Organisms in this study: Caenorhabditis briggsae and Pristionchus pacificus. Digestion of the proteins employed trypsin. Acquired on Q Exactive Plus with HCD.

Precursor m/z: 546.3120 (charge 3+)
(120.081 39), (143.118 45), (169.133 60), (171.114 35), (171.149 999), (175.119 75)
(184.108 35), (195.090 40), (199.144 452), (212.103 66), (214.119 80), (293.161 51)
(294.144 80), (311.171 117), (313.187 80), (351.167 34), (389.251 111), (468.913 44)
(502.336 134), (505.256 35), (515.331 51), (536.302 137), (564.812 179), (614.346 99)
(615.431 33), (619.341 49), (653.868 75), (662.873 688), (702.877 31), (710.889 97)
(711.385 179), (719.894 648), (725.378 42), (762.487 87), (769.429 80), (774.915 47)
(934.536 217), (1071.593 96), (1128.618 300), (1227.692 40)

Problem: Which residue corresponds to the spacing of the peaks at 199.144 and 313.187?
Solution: Gap: 114.043 | Match: asparagine (N) | Residue mass: 114.043

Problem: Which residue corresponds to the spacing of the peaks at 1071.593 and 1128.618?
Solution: A gap of 57.025 fits glycine (G), residue mass 57.021.

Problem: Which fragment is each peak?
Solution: 175.119 (y1), 389.251 (y3), 502.336 (y4), 762.487 (y6), 934.536 (y8), 1071.593 (y9), 536.302 (y9^2), 1128.618 (y10), 564.812 (y10^2), 1227.692 (y11), 614.346 (y11^2), 662.873 (y12^2), 719.894 (y13^2), 769.429 (y14^2), 199.144 (b2), 313.187 (b3), 653.868 (y12-H2O^2), 710.889 (y13-H2O^2), 711.385 (y13-NH3^2), 171.149 (a2), 184.108 (internal NP-CO), 212.103 (internal NP), 214.119 (internal VN), 311.171 (internal VNP), 120.081 (imm F)

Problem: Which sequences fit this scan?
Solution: VVNPVGHGDFLLTIR 99%

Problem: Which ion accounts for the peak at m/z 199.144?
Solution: The peak at m/z 199.144 comes from b2, that is, the first 2 residues (VV), charge 1+.

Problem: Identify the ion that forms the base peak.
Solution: The ion observed at m/z 171.149 is a2. It represents the first 2 residues (VV), charge 1+, minus CO.

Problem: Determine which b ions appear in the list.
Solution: b2 and b3.